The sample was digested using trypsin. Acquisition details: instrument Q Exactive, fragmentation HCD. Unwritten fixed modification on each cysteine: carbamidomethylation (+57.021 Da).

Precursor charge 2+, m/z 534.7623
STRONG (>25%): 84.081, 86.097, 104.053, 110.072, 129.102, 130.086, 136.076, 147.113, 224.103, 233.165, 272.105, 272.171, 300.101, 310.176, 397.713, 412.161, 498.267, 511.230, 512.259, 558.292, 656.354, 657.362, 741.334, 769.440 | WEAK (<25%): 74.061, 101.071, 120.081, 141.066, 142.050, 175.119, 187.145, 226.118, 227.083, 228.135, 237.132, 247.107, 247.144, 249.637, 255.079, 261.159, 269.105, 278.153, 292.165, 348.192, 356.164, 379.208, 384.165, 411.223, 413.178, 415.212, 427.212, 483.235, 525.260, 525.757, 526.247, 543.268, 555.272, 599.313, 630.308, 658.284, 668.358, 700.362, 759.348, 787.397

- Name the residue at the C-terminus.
  Lysine, K.

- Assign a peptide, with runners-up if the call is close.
  (pyro)-QYHVFTYK
Est. probability: 99%

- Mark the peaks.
  74.06 [immonium T], 84.08 [immonium K-NH3], 101.07 [immonium Q], 110.07 [immonium H], 120.08 [immonium F], 129.10 [y1-H2O], 130.09 [y1-NH3], 136.08 [immonium Y], 147.11 [y1], 247.11 [a2], 247.14 [int(VF)], 292.17 [y2-H2O], 310.18 [y2], 348.19 [int(VFT)], 384.17 [a3], 397.71 [y6^2], 411.22 [y3], 412.16 [b3], 483.24 [a4], 511.23 [b4], 525.76 [precursor-H2O^2], 526.25 [precursor-NH3^2], 558.29 [y4], 657.36 [y5], 741.33 [b6-H2O], 759.35 [b6]

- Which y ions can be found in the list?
  y1, y2, y3, y4, y5 and y6.

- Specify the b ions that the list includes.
  b3, b4 and b6.

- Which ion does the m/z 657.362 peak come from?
  For m/z 657.362, the assignment is y5: the last 5 residues (VFTYK), charge 1+.

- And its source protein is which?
  Isocitrate dehydrogenase [NADP] (PSYICH_LOCUS5210, A0A9P0CM69), residues 199 to 206.